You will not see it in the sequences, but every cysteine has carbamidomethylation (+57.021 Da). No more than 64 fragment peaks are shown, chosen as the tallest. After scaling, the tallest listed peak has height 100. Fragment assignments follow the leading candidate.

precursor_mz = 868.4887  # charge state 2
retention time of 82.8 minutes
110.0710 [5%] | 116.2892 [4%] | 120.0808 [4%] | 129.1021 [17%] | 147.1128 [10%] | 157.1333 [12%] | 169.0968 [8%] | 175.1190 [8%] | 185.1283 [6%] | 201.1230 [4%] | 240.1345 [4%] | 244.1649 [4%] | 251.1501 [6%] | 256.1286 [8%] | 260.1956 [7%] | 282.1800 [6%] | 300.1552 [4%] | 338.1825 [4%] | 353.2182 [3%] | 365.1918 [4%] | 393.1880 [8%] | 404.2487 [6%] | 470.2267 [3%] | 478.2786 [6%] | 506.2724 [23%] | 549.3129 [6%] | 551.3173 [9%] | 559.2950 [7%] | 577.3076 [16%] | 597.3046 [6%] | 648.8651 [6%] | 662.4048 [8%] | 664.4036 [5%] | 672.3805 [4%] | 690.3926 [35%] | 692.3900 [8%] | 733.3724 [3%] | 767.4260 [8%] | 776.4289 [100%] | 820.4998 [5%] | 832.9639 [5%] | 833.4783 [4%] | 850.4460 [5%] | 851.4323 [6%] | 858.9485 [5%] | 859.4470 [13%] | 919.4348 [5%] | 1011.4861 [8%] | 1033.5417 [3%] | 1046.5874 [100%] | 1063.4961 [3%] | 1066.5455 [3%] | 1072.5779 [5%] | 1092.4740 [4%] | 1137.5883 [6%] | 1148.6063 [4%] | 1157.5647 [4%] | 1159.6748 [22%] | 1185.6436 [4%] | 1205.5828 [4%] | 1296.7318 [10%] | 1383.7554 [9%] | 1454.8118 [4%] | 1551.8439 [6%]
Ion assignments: 147.1128 y1 +K, 260.1956 y2 +L, 404.2487 y4 +GS, 551.3173 y5 +F, 664.4036 y6 +I, 820.4998 y8 +GV, 1046.5874 y10 +PE, 1159.6748 y11 +L, 1296.7318 y12 +H, 648.8651 y12++, 1383.7554 y13 +S, 692.3900 y13++, 1454.8118 y14 +A, 1551.8439 y15 +P, 776.4289 y15++, 832.9639 y16++ +L, 185.1283 b2 +AL, 282.1800 b3 +P, 353.2182 b4 +A, 577.3076 b6 +SH, 690.3926 b7 +L, 1072.5779 b11, 1185.6436 b12 +I, 129.1021 y1-H2O, 767.4260 y15-H2O++, 559.2950 b6-H2O, 672.3805 b7-H2O, 157.1333 a2, 549.3129 a6, 169.0968 int(PA), 201.1230 int(SL), 251.1501 int(HL), 256.1286 int(PAS), 338.1825 int(SHL), 393.1880 int(PASH), 506.2724 int(PASHL), 110.0710 immonium H, 120.0808 immonium F
Peptide: ALPASHLPEGVIFGSLK
Posterior probability: 0.99
Formula: C81H130N20O22
Mass error: -2.3 ppm
Matched intensity: 79%
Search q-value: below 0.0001
Precursor neutral mass: 1734.963 Da

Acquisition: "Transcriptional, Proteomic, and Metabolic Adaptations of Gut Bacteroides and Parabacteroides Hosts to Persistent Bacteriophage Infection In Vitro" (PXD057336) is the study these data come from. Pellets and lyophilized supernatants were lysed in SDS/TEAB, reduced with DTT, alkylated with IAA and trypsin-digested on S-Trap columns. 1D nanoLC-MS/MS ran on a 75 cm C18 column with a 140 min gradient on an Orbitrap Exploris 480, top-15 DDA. The digesting enzyme was trypsin. Instrument: Orbitrap Exploris 480 (fragmentation by HCD).